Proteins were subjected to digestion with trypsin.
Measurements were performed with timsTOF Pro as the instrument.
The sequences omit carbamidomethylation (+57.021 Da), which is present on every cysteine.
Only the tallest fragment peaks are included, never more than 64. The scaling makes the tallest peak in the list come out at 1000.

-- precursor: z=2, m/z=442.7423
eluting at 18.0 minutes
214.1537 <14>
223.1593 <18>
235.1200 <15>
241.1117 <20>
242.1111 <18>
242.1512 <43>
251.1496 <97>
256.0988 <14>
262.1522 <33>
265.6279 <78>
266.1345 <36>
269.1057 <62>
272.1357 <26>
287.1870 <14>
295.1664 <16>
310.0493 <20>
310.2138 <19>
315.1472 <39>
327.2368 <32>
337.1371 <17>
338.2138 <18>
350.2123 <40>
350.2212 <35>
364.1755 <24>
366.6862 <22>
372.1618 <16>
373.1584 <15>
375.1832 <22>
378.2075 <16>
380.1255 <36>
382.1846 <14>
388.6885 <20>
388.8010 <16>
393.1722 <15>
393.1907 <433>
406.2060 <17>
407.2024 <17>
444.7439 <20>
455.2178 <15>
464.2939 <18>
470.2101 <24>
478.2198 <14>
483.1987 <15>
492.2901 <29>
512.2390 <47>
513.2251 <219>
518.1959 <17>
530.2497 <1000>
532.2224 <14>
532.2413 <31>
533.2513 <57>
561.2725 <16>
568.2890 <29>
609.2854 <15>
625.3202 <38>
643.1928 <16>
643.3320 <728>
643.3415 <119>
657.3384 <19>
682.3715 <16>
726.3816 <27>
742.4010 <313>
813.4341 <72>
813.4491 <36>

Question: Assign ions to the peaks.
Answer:
mz,ion
214.1537,a3
241.1117,HM-CO internal
242.1512,b3
251.1496,IH internal
262.1522,y2
265.6279,y4^2
269.1057,HM internal
375.1832,y3-H2O
393.1907,y3
464.2939,a5
492.2901,b5
512.2390,y4-H2O
513.2251,y4-NH3
530.2497,y4
625.3202,y5-H2O
643.3320,y5
742.4010,y6
813.4341,y7

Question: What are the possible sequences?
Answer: AAVIHMSR
ID confidence: 99%
Alternative assignments: nothing close